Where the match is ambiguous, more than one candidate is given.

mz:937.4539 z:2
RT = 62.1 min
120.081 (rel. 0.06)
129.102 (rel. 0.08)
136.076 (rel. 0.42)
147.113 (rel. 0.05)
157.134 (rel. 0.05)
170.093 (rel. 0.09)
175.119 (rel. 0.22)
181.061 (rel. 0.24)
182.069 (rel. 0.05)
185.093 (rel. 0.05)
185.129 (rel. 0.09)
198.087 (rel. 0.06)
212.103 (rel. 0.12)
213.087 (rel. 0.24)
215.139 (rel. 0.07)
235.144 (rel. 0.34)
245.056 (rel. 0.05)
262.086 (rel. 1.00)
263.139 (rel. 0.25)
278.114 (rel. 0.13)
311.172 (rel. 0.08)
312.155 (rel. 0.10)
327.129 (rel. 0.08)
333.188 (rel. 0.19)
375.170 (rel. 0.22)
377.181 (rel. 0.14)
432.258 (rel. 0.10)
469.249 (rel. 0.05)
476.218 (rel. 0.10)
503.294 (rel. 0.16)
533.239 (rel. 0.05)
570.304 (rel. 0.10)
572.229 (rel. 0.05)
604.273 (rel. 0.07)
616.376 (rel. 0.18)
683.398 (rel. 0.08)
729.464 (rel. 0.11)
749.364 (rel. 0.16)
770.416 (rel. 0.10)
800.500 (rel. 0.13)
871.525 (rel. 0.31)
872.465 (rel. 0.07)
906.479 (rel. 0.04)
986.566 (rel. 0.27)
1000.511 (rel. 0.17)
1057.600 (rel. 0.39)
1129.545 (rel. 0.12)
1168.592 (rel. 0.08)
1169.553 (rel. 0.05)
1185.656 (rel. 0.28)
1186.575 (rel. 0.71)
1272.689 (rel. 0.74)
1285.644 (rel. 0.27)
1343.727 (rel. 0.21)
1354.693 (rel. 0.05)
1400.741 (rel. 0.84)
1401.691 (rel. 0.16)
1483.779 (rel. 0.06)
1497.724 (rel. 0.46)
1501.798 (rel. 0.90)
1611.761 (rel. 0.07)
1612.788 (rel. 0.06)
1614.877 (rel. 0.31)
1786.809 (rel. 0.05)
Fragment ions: 175.119 y1 +R, 570.304 y4 +TFF, 770.416 y6 +SI, 1000.511 y8 +ET, 1129.545 y9 +E, 1186.575 y10 +G, 1285.644 y11 +V, 1497.724 y13 +PD, 749.364 y13++, 1611.761 y14 +N, 263.139 b2 +VY, 377.181 b3 +N, 1169.553 y10-NH3, 572.229 b5-NH3, 235.144 a2, 312.155 int PDV, 327.129 int NPD, 120.081 F immonium, 136.076 Y immonium
Plausible peptides:
- VYNPDVGEETSITFFR 99%
Mods: none | Precursor error: +2.1 ppm | Intensity explained: 31% | Backbone bonds with an ion: 9 of 15 | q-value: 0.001 | Precursor neutral mass: 1872.893 Da | Stretches of unproven order: V1-Y2, P4-D5, E9-T10, S11-I12, T13-F15

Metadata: Recorded for this sample: organism: Metallosphaera javensis; material: whole cells; treatment: none (host monoculture). Protease used: trypsin. Peptides were fragmented with HCD and the spectra were recorded on Orbitrap Exploris 480.